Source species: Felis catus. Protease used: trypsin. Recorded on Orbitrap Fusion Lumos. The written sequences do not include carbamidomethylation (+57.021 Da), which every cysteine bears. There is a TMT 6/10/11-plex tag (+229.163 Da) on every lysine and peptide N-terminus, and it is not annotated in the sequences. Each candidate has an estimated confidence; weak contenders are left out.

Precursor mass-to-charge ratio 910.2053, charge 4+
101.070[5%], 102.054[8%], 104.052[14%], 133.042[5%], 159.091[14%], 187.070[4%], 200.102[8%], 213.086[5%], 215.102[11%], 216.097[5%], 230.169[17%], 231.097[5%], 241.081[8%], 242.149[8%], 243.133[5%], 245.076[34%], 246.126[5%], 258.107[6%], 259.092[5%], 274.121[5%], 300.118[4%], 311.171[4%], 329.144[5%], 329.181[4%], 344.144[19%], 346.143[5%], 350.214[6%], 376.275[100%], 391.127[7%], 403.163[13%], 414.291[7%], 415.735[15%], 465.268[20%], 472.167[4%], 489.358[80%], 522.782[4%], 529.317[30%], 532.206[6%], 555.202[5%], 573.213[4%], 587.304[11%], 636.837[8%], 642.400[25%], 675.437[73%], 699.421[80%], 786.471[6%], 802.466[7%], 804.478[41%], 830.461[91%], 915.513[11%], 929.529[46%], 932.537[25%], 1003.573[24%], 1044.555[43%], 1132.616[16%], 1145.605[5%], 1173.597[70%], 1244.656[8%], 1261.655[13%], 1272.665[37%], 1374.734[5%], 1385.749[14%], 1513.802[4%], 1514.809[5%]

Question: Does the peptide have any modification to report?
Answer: No modifications to list.

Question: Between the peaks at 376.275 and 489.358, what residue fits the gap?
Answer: The match is leucine or isoleucine (L/I): gap 113.083, residue mass 113.084.

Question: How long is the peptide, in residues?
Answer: Length: 28 residues.

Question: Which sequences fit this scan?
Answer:
  ALDIGMVDEVLQSSGETECLEEAQEWLK | firm

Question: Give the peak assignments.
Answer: imm Q (101.07) | imm E (102.05) | imm M (104.05) | imm C(cam) (133.04) | imm W (159.09) | internal GE (187.07) | internal AQ (200.10) | internal ET-H2O (213.09) | internal VD (215.10) | internal QS (216.10) | whole tag (230.17) | internal ET (231.10) | internal EE-H2O (241.08) | internal LQ (242.15) | internal LE (243.13) | internal DE (245.08) | internal CL-CO (246.13) | internal QE (258.11) | internal EE (259.09) | internal CL (274.12) | internal LQS-H2O (311.17) | internal EAQ (329.14) | internal LQS (329.18) | internal VDE (344.14) | internal MVD (346.14) | y1 (376.28) | internal TEC (391.13) | internal ECL (403.16) | b2 (414.29) | y2 (489.36) | b3 (529.32) | internal ECLE (532.21) | b4 (642.40) | y3 (675.44) | b5 (699.42) | y4-H2O (786.47) | a6 (802.47) | y4 (804.48) | b6 (830.46) | y5-NH3 (915.51) | b7 (929.53) | y5 (932.54) | y6 (1003.57) | b8 (1044.56) | y7 (1132.62) | a9 (1145.61) | b9 (1173.60) | y8 (1261.66) | b10 (1272.67) | y9 (1374.73) | b11 (1385.75) | b12 (1513.80) | b12 13C (1514.81)

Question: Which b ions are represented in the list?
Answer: b2, b3, b4, b5, b6, b7, b8, b9, b10, b11 and b12.